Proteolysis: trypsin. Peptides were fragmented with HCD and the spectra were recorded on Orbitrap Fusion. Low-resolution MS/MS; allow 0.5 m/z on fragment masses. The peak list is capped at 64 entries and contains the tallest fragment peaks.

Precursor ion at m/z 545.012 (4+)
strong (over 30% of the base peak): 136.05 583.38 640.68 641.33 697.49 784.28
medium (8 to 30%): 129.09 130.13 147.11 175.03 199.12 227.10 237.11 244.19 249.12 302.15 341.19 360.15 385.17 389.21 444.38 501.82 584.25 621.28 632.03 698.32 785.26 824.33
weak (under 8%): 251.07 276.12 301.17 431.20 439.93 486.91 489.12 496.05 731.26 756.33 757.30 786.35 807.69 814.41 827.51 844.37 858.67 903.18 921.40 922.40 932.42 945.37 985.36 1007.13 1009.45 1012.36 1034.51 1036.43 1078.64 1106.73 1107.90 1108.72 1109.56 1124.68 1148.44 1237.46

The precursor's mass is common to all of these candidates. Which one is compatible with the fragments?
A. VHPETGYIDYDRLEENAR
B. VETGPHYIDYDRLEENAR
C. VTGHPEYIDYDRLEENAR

Option A: VHPETGYIDYDRLEENAR. Tally of matched b and y ions: 16 for A, 13 for B and 13 for C.

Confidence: almost certain, 99%
Marked peaks:
- imm. Y, 136.05
- y1, 175.03
- b2, 237.11
- b6-18^2+, 302.15
- y3, 360.15
- y9^3+, 389.21
- y7^2+, 444.38
- y4, 489.12
- y8^2+, 501.82
- y9^2+, 583.38
- b6, 621.28
- y10^2+, 640.68
- y11^2+, 697.49
- y6, 731.26
- a7, 756.33
- b7, 784.28
- b7 13C, 785.26
- y15^2+, 922.40
- y8-17, 985.36
- b9, 1012.36